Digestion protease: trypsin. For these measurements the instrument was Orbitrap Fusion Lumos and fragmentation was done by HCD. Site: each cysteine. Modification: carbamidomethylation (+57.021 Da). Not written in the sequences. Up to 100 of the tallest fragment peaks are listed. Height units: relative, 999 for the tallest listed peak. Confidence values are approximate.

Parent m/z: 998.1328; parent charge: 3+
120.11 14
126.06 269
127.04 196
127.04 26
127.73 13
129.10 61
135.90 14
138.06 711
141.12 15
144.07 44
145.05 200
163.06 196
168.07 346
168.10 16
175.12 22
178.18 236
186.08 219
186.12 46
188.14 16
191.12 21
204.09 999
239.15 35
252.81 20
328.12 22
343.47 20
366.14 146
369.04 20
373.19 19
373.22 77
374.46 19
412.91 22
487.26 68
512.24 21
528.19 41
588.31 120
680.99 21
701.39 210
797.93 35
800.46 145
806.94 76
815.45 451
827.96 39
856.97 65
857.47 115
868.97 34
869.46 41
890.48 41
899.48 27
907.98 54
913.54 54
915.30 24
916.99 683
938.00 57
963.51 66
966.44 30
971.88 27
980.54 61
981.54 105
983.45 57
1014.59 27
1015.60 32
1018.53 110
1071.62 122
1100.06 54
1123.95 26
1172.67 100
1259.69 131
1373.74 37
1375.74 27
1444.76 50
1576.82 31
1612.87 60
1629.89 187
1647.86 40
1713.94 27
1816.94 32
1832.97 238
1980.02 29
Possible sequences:
- GKANSTGTLVITNPTR, glycosylated (about 1362 Da of glycan, composition uncertain) (high)
Fragment matches:
138.06  ox HexNAc fragment
144.07  ox HexNAc fragment
168.07  ox HexNAc-2H2O
175.12  y1
186.08  ox HexNAc-H2O
186.12  b2
204.09  ox HexNAc
239.15  b3-H2O
366.14  ox HexHexNAc
373.22  y3
487.26  y4
528.19  ox Hex2HexNAc
588.31  y5
701.39  y6
800.46  y7
815.45  Y0++
913.54  y8
916.99  Y1++
1014.59  y9
1015.60  y9 M+1
1018.53  Y2++
1071.62  y10
1172.67  y11
1259.69  y12
1373.74  y13
1629.89  Y0
1832.97  Y1